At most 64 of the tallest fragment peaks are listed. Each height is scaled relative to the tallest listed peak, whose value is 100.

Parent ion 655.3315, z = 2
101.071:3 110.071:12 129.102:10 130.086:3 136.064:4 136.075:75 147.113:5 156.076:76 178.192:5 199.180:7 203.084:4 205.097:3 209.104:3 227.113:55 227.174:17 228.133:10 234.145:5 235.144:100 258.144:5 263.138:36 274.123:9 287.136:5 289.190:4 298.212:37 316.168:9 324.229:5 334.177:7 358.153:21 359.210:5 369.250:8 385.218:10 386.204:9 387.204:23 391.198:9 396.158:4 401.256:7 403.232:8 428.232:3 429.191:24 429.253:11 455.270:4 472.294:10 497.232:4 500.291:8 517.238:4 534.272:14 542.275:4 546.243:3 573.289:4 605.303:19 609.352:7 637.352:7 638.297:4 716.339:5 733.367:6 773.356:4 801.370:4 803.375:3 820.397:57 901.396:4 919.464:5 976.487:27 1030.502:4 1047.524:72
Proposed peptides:
1. YVAGVSQAMQQK (confidence 99%)
PTMs: none
Molecular formula: C56H92N16O18S
Monoisotopic mass: 1308.6496 Da
Share of listed intensity explained: 56%
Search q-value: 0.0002
Observed mass: 1308.648 Da
Ion assignments:
- a2, 235.14
- imm. Y, 136.08
- y10, 1047.52
- y7, 820.40
- b2, 263.14
- y9, 976.49
- y5, 605.30
- y4, 534.27
- internal-VAG, 228.13
- y3-H2O, 385.22
- y1-H2O, 129.10
- b3-H2O, 316.17
- y3-NH3, 386.20
- b4, 391.20
- y3, 403.23
- b3, 334.18
- y6, 733.37
- internal-SQA, 287.14
- y8, 919.46
- y6-NH3, 716.34
- y2-NH3, 258.14
- y1, 147.11
- internal-AM, 203.08
- y10-NH3, 1030.50
- y4-NH3, 517.24
- y1-NH3, 130.09
- imm. Q, 101.07
- y7-NH3, 803.38

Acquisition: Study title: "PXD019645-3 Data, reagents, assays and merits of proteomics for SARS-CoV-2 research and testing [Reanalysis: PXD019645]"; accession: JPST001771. Experimental condition: material: cells. Digestion was done with trypsin. The experiment used Orbitrap Fusion Lumos as its mass spectrometer.